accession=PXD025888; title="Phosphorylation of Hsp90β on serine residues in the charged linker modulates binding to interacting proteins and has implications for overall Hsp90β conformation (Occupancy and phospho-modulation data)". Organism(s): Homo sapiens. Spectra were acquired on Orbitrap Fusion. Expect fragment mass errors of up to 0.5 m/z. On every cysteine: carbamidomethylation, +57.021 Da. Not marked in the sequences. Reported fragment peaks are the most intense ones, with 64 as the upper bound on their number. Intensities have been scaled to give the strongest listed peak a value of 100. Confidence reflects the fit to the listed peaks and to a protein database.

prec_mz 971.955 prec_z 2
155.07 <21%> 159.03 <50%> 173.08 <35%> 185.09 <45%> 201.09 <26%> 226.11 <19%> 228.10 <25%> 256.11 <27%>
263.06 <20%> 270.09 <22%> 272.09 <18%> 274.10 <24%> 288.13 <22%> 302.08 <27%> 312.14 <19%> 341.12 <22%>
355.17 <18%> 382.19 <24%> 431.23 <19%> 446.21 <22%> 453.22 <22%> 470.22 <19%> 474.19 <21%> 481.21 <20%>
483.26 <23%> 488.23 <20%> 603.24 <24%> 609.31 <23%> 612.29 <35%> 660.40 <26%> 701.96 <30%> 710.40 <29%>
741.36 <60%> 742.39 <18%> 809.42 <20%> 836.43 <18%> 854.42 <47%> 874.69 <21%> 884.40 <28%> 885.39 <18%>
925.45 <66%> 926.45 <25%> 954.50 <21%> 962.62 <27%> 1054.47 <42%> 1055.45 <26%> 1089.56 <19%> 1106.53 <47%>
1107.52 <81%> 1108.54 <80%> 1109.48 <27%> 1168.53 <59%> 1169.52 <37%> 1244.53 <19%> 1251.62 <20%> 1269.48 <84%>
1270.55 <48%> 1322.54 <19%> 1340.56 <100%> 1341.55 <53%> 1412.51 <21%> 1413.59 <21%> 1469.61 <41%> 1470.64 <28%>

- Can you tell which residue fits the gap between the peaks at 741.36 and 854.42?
  gap=113.06; residue=leucine or isoleucine (L/I); residue mass=113.08

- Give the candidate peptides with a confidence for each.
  {"ATDWEATNEAIEEQVAR(+10.01)": "very strong"}

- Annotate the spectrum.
  155.07,b2-H2O
159.03,imm. W
173.08,b2
185.09,y1
256.11,y2
270.09,b3-H2O
288.13,b3
355.17,y3
446.21,a4
474.19,b4
483.26,y4
603.24,b5
612.29,y5
741.36,y6
742.39,y6 iso1
836.43,y7-H2O
854.42,y7
925.45,y8
926.45,y8 iso1
1054.47,y9
1055.45,y9 iso1
1168.53,y10
1169.52,y10 iso1
1251.62,y11-H2O
1269.48,y11
1270.55,y11 iso1
1340.56,y12
1341.55,y12 iso1
1469.61,y13
1470.64,y13 iso1

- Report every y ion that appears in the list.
  y1, y2, y3, y4, y5, y6, y7, y8, y9, y10, y11, y12 and y13.

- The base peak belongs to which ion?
  The signal at m/z 1340.56 corresponds to y12, namely the last 12 residues (ATNEAIEEQVAR), charge 1+.

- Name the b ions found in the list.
  b2, b3, b4 and b5.